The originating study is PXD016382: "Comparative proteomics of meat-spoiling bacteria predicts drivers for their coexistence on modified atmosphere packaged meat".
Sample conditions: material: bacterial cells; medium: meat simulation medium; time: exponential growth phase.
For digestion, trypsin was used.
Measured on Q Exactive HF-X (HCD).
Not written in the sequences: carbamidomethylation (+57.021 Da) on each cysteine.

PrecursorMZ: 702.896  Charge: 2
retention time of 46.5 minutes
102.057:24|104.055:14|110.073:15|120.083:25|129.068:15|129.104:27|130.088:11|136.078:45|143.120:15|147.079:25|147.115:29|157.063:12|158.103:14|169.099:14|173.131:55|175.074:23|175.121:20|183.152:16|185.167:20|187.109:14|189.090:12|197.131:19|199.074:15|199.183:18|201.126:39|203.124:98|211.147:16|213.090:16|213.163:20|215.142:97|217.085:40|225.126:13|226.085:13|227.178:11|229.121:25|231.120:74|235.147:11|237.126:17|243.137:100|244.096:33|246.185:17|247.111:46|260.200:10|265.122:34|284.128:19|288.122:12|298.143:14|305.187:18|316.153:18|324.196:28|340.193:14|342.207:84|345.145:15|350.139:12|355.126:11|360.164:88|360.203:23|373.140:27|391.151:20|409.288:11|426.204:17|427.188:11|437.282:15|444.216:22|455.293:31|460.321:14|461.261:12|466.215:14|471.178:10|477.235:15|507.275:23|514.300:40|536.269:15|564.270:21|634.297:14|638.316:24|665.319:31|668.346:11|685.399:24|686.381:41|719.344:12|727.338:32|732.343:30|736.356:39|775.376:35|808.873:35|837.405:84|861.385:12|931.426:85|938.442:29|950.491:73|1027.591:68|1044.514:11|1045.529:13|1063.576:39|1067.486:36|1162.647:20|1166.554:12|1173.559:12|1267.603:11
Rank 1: EIVILTATSGDTGK
Match probability: 0.99
Mods: none; Elemental formula: C60H105N15O23; Monoisotopic mass: 1403.7508 Da; Matched intensity: 30%; Backbone bonds with an ion: 10 of 13; Protein: Threonine synthase (thrC, A0AAW9K2K4); Location: 135-148; Taxon: Carnobacterium maltaromaticum; Measured neutral mass: 1403.777 Da; Order not shown by the fragments: E1-I2, G10-D11, T12-G13
Annotated peaks: 147.115 (y1); 305.187 (y3); 477.235 (y5); 564.270 (y6); 665.319 (y7); 736.356 (y8); 837.405 (y9); 950.491 (y10); 1063.576 (y11); 1162.647 (y12); 243.137 (b2); 342.207 (b3); 455.293 (b4); 129.104 (y1-18); 130.088 (y1-17); 187.109 (y2-17); 225.126 (b2-18); 324.196 (b3-18); 437.282 (b4-18); 102.057 (a1); 215.142 (a2)
Looks chimeric with: MVEIPDEEWQK, charge 2, m/z 702.34; its peaks: 231.120 (b2); 360.164 (b3); 461.261 (y3); 719.344 (y5); 931.426 (y7); 1044.514 (y8); 1173.559 (y9)